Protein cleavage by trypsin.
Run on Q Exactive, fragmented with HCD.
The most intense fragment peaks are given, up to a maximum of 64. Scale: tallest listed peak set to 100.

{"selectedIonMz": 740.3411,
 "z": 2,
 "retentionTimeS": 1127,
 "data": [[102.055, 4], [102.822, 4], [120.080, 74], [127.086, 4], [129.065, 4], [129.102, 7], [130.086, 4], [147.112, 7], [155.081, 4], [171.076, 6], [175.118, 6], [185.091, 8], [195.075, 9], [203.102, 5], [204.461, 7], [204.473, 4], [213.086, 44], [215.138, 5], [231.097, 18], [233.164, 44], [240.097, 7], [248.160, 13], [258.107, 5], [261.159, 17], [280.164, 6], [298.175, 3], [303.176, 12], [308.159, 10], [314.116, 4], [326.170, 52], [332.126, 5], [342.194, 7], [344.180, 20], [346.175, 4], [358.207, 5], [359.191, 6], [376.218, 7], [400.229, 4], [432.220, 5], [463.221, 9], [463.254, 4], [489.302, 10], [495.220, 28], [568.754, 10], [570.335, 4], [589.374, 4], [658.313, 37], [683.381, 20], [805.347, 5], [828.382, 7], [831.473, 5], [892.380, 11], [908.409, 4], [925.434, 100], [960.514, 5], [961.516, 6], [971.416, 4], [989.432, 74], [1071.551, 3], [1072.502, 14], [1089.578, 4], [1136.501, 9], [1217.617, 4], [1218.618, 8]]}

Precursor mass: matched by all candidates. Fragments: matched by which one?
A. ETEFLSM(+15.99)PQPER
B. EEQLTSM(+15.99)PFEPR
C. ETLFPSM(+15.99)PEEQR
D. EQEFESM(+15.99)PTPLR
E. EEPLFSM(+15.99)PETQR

Option C: ETLFPSM(+15.99)PEEQR. b and y ions with a match: 2 for A, 1 for B, 12 for C, 2 for D and 2 for E.

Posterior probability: 99%
Marked peaks: 102.055 = a1 | 120.080 = immonium F | 175.118 = y1 | 185.091 = internal PS | 203.102 = a2 | 213.086 = b2-H2O | 215.138 = internal TL | 231.097 = b2 | 233.164 = internal LF-CO | 240.097 = internal EQ-H2O | 258.107 = internal EQ | 261.159 = internal LF | 303.176 = y2 | 314.116 = internal PSM(+15.99)-H2O | 326.170 = b3-H2O | 332.126 = internal PSM(+15.99) | 344.180 = b3 | 432.220 = y3 | 463.221 = y8-CH4SO++ | 495.220 = y8++ | 568.754 = y9++ | 658.313 = y5 | 805.347 = y6 | 828.382 = y7-CH4SO | 892.380 = y7 | 925.434 = y8-CH4SO | 971.416 = y8-H2O | 989.432 = y8 | 1072.502 = y9-CH4SO | 1136.501 = y9